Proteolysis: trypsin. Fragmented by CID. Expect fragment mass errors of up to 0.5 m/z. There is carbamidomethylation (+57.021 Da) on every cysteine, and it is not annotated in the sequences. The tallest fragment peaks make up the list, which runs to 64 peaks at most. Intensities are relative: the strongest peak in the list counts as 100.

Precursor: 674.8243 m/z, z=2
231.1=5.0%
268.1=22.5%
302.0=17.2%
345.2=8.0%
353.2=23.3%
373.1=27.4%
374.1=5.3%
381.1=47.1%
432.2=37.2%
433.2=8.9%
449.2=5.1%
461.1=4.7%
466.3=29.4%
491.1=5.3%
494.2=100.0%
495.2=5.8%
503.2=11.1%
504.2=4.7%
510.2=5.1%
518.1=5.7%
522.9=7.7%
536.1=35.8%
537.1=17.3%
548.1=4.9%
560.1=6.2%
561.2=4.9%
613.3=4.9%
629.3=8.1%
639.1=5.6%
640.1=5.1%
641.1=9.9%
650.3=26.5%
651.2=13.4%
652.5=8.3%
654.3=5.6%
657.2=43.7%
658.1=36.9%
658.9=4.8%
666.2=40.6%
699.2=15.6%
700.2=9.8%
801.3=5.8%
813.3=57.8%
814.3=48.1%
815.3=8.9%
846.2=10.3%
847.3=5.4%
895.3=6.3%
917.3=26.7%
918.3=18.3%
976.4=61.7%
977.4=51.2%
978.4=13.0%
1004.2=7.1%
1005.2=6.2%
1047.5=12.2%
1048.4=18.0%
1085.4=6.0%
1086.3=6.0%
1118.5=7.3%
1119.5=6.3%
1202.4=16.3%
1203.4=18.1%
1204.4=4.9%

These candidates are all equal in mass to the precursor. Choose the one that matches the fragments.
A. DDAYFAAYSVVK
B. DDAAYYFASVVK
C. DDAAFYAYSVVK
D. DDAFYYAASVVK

B, i.e. DDAAYYFASVVK. The b and y ions that match come to 11 for A, 18 for B, 13 for C and 13 for D.

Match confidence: high, 99%
Fragment annotation:
345.2	y3
432.2	y4
503.2	y5
650.3	y6
813.3	y7
976.4	y8
1047.5	y9
1118.5	y10
231.1	b2
302.0	b3
373.1	b4
536.1	b5
699.2	b6
846.2	b7
917.3	b8
1004.2	b9
1202.4	b11
518.1	b5-H2O
1085.4	b10-H2O
1086.3	b10-NH3
374.1	b4 isotope
433.2	y4 isotope
504.2	y5 isotope
651.2	y6 isotope
847.3	b7 isotope
918.3	b8 isotope
1119.5	y10 isotope